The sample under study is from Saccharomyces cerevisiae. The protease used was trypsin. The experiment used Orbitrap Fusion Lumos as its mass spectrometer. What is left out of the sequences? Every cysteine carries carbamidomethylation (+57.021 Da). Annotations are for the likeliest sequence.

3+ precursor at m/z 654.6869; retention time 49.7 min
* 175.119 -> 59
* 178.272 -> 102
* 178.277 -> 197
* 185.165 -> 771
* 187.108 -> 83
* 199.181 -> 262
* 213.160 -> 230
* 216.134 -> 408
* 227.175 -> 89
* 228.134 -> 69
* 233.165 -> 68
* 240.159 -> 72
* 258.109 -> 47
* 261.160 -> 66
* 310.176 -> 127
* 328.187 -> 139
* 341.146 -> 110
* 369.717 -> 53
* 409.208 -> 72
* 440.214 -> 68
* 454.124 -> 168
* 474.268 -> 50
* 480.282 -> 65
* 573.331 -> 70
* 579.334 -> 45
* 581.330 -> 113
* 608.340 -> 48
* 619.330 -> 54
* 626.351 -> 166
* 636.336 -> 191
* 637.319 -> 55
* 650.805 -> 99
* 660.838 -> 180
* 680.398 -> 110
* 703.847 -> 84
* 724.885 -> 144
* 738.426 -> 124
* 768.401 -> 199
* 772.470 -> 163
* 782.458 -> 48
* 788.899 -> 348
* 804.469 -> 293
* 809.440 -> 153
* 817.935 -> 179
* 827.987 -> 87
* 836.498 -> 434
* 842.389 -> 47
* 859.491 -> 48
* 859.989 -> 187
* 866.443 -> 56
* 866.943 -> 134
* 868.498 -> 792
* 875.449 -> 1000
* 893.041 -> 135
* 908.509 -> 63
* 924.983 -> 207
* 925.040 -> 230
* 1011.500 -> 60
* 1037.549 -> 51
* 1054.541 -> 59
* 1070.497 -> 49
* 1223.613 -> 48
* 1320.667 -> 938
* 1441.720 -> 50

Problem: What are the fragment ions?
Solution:
* 310.176 = y2
* 480.282 = y4
* 581.330 = y5
* 680.398 = y6
* 809.440 = y7
* 908.509 = y8
* 1037.549 = y9
* 1223.613 = y11
* 1320.667 = y12
* 660.838 = y12²⁺
* 724.885 = y13²⁺
* 768.401 = y14²⁺
* 817.935 = y15²⁺
* 875.449 = y16²⁺
* 924.983 = y17²⁺
* 213.160 = b2
* 328.187 = b3
* 1054.541 = b10
* 866.443 = y16-H2O²⁺
* 866.943 = y16-NH3²⁺
* 185.165 = a2
* 187.108 = internal-VS
* 216.134 = internal-SK

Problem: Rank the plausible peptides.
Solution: LVDVSKPGEEVEVTGIYK
Confidence: 0.99

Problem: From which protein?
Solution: DNA replication licensing factor MCM2 (MCM2, P29469), residues 414 to 431.